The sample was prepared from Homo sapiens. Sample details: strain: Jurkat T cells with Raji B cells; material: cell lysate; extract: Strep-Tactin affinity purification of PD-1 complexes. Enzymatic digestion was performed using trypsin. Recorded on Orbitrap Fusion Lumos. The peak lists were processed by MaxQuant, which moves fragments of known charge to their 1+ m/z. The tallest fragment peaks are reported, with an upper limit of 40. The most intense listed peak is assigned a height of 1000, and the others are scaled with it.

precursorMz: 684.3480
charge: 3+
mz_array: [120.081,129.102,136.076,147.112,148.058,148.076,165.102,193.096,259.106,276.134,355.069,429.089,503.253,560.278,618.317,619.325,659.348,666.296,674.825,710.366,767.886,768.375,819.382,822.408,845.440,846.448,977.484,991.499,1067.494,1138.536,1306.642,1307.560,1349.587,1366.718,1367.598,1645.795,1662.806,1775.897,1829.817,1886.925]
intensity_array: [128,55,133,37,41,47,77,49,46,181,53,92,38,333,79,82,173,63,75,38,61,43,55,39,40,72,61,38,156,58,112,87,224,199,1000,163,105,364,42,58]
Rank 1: FQIQDISVETEDNKEKK
Conf.: 90%
Next best: none
Modified residues: none
Molecular formula: C88H143N23O33
Calculated monoisotopic mass: 2050.0219 Da
Explained intensity: 29%
Backbone bonds with an ion: 7 of 16
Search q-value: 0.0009
Observed mass: 2050.022 Da
Fragment assignments: 120.081 [immonium F], 129.102 [y1-H2O], 147.112 [y1], 259.106 [b2-NH3], 276.134 [b2], 710.366 [y12^2], 767.886 [y13^2], 991.499 [y8], 1306.642 [y11], 1645.795 [y14-NH3], 1662.806 [y14], 1775.897 [y15], 1886.925 [b16-H2O]